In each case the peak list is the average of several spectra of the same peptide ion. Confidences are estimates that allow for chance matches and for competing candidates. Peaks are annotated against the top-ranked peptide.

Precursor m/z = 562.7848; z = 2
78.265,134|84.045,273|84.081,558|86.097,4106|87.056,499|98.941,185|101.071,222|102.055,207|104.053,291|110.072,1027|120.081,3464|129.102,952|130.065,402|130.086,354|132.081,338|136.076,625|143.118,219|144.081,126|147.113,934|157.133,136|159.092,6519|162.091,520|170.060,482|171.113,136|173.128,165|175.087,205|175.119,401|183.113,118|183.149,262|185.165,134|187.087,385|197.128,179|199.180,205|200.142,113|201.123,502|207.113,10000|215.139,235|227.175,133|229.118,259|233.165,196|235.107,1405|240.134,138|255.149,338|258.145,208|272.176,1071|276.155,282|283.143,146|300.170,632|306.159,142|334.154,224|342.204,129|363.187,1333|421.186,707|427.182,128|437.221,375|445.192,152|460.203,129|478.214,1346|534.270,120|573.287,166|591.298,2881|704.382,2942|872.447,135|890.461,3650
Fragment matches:
  147.113 y1
  276.155 y2
  363.187 y3
  478.214 y4
  591.298 y5
  704.382 y6
  890.461 y7
  235.107 b2
  421.186 b3
  534.270 b4
  129.102 y1-H2O
  130.086 y1-NH3
  258.145 y2-H2O
  460.203 y4-H2O
  573.287 y5-H2O
  872.447 y7-H2O
  437.221 y7-NH3²⁺
  207.113 a2
  199.180 int. LL-CO
  201.123 int. LD-CO
  227.175 int. LL
  229.118 int. LD
  272.176 int. WL-CO
  300.170 int. WL
  306.159 int. FW-CO
  334.154 int. FW
  342.204 int. LLD
  445.192 int. LDSE
  84.045 immonium E-H2O
  84.081 immonium K-NH3
  86.097 immonium L/I
  102.055 immonium E
  120.081 immonium F
  159.092 immonium W
Candidates, best first: {"SFWLLDSEK": 0.99}
Elemental formula: C53H77N11O16; Theoretical neutral mass: 1123.5550 Da; Share of listed intensity explained: 85%; Protein: Autonomous glycyl radical cofactor (grcA, P68066); Protein positions: 18-26

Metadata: Sample: Escherichia coli. Fragmentation type: HCD.